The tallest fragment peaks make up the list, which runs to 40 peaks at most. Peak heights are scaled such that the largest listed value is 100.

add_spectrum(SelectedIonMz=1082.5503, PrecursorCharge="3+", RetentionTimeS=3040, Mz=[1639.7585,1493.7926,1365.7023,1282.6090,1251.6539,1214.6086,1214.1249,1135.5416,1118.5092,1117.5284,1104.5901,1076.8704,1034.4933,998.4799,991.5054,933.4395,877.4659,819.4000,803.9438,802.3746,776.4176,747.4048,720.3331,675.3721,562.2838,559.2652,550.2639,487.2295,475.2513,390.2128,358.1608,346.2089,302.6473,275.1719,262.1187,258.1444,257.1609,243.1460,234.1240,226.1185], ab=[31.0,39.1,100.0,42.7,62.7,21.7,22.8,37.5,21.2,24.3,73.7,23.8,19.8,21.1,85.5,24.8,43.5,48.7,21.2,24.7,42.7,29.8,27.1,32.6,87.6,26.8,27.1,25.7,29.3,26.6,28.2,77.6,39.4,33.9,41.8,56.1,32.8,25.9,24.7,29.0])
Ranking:
#1 KNFNSEVNTTFIEDLKNFLNTTLSEAQK - 99%
PTMs: none
Backbone bonds with an ion: 21 of 27
Precursor neutral mass: 3244.629 Da
Ions assigned: 275.1719 -> y2, 346.2089 -> y3, 475.2513 -> y4, 562.2838 -> y5, 675.3721 -> y6, 776.4176 -> y7, 877.4659 -> y8, 991.5054 -> y9, 1104.5901 -> y10, 1251.6539 -> y11, 1365.7023 -> y12, 1493.7926 -> y13, 747.4048 -> y13 2+, 803.9438 -> y14 2+, 1214.1249 -> y21 2+, 243.1460 -> b2, 390.2128 -> b3, 720.3331 -> b6, 819.4000 -> b7, 933.4395 -> b8, 1034.4933 -> b9, 1135.5416 -> b10, 1282.6090 -> b11, 1639.7585 -> b14, 257.1609 -> y2-H2O, 258.1444 -> y2-NH3, 226.1185 -> b2-NH3, 487.2295 -> b4-NH3, 802.3746 -> b7-NH3, 1117.5284 -> b10-H2O, 1118.5092 -> b10-NH3, 559.2652 -> b10-H2O 2+, 1076.8704 -> prec-NH3 3+, 234.1240 -> NF-CO internal, 262.1187 -> NF internal, 358.1608 -> IED internal

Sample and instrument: Sample from Echinococcus multilocularis. Sample details: material: metacestode vesicle tissue; method: nanoLC C18, Q Exactive, data-dependent label-free. Proteolysis was carried out with trypsin. The data were collected using HCD fragmentation.